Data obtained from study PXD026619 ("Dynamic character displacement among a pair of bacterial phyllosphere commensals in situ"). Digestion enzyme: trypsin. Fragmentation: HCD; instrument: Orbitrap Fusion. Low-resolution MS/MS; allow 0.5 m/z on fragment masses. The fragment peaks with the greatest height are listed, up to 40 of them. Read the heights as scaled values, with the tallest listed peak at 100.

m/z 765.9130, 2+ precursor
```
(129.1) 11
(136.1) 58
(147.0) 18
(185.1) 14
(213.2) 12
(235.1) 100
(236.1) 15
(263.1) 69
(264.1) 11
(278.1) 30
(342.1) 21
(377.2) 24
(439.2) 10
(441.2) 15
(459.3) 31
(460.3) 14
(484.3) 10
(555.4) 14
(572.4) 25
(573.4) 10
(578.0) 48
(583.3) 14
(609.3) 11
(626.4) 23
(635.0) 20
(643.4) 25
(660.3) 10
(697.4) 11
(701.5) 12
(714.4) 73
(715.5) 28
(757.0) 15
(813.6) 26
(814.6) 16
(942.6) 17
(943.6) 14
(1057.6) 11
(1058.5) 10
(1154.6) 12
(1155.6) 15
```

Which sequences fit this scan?
VYNPDEVAAIGALAK - firm

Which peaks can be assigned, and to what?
{"y1-H2O": 129.1, "Imm-Y": 136.1, "y1": 147.0, "a2": 235.1, "b2": 263.1, "b3": 377.2, "y5": 459.3, "y6-NH3": 555.4, "y6": 572.4, "y6 M+1": 573.4, "y12++": 578.0, "y13++": 635.0, "y7": 643.4, "y8-NH3": 697.4, "y8": 714.4, "y8 M+1": 715.5, "parent-H2O++": 757.0, "y9": 813.6, "y9 M+1": 814.6, "y10": 942.6, "y11": 1057.6, "y12": 1154.6}

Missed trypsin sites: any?
Zero missed sites.

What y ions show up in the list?
y1, y5, y6, y7, y8, y9, y10, y11, y12 and y13.

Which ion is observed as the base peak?
The peak at m/z 235.1 belongs to a2, i.e. the first 2 residues (VY), charge 1+, minus CO.

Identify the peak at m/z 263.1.
m/z 263.1 is due to b2, that is, the first 2 residues (VY), charge 1+.